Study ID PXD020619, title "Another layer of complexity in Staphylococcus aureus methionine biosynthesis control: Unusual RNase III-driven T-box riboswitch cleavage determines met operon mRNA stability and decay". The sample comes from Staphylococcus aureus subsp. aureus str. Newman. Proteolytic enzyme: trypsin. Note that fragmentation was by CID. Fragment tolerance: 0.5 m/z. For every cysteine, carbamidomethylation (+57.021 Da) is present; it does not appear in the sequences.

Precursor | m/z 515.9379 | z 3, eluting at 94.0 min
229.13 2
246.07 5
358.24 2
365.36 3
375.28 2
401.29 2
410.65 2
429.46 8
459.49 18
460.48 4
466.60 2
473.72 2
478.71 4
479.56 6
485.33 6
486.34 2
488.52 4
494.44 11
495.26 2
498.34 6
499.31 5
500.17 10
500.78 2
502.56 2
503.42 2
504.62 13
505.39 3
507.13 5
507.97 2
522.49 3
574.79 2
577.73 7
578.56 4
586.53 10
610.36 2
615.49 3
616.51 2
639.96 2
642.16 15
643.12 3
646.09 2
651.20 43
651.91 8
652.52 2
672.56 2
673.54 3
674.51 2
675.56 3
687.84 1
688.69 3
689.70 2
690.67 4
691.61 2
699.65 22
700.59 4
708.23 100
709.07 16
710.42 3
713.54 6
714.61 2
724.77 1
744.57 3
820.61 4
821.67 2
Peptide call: MNEQWLEHLPLK[Label:13C(6)15N(2)] (confidence 99%)
Modified residues: a heavy SILAC label on K12
Molecular formula: C64[13C]6H108N16[15N]2O19S
Monoisotopic mass: 1544.7901 Da
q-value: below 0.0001
From protein: Fructosamine kinase family protein (NWMN_2487, A0A0H3KF91)
Residues: 1-12
Organism: Staphylococcus aureus
Stretches of unproven order: H8-L9, P10-K12
Fragment assignments: {"y3+": 365.36, "y5+": 615.49, "y6+": 744.57, "y7++": 429.46, "y8++": 522.49, "y9++": 586.53, "y10++": 651.20, "y11++": 708.23, "b2+": 246.07, "b3+": 375.28, "y10-H2O++ or y10-NH3++": 642.16}